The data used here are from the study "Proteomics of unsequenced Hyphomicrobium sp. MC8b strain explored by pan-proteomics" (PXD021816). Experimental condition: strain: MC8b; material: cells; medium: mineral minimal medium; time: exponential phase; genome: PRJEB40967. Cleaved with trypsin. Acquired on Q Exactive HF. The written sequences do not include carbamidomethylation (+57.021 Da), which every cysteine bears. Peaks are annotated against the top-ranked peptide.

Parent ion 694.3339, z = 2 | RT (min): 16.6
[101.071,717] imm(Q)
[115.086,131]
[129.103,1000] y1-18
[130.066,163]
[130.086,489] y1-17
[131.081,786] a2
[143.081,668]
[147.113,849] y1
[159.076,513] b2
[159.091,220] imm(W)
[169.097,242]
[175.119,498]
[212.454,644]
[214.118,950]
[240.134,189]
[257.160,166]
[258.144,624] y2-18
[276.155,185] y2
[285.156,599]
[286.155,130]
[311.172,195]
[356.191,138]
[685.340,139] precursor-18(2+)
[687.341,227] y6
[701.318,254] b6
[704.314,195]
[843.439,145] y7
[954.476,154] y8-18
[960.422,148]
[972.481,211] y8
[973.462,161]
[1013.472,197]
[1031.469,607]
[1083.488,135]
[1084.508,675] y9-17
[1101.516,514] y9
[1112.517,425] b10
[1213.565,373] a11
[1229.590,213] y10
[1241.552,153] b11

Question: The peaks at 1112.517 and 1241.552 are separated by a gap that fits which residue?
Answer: The spacing of 129.035 matches glutamate (E), whose residue mass is 129.043.

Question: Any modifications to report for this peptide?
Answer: None to report.

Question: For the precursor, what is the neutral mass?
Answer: 1386.653 Da [(m/z − 1.00728) × 2].

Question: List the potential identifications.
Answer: SAQEERPGWAEK
Conf.: 0.99
Not ruled out: n/a

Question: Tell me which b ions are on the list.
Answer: b2, b6, b10 and b11.

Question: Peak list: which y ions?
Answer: y1, y2, y6, y7, y8, y9 and y10.

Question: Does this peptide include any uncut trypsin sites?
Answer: Count: 0.

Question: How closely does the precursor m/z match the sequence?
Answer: Expected m/z 694.3337; deviation +0.3 ppm.